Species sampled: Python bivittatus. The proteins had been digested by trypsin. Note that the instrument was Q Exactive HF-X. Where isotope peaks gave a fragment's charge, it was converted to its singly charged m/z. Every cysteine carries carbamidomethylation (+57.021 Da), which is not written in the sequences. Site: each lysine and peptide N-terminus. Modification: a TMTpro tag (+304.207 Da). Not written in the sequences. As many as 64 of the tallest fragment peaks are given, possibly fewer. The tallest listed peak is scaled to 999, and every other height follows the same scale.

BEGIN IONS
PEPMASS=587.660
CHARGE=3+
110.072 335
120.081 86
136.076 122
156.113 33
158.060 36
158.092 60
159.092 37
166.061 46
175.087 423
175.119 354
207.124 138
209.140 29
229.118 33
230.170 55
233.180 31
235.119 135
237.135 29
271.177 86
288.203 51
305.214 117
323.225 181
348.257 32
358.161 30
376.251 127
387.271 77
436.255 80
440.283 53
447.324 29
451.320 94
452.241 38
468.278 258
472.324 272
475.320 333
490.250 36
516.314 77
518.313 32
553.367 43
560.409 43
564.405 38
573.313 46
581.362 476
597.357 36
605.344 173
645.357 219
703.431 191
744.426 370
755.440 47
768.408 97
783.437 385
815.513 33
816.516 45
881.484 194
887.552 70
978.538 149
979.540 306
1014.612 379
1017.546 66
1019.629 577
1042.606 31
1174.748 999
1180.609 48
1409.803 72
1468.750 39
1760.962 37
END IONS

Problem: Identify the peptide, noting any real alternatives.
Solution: YLW(ox)PHVEEVLR
ID confidence: 90%
Alternative assignments: none

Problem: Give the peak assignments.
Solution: 175.119 -> y1, 288.203 -> y2, 387.271 -> y3, 516.314 -> y4, 645.357 -> y5, 744.426 -> y6, 881.484 -> y7, 978.538 -> y8, 1180.609 -> y9, 468.278 -> b1, 581.362 -> b2, 783.437 -> b3, 1017.546 -> b5, 158.092 -> y1-NH3, 271.177 -> y2-NH3, 440.283 -> a1, 553.367 -> a2, 755.440 -> a3, 1760.962 -> p, 358.161 -> VEE internal, 110.072 -> immonium H, 136.076 -> immonium Y, 159.092 -> immonium W, 305.214 -> cleaved tag

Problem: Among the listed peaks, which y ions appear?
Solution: y1, y2, y3, y4, y5, y6, y7, y8 and y9.

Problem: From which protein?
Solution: Cytochrome b-c1 complex subunit 7 (LOC103067615, A0A9F2NWJ1), residues 90 to 100.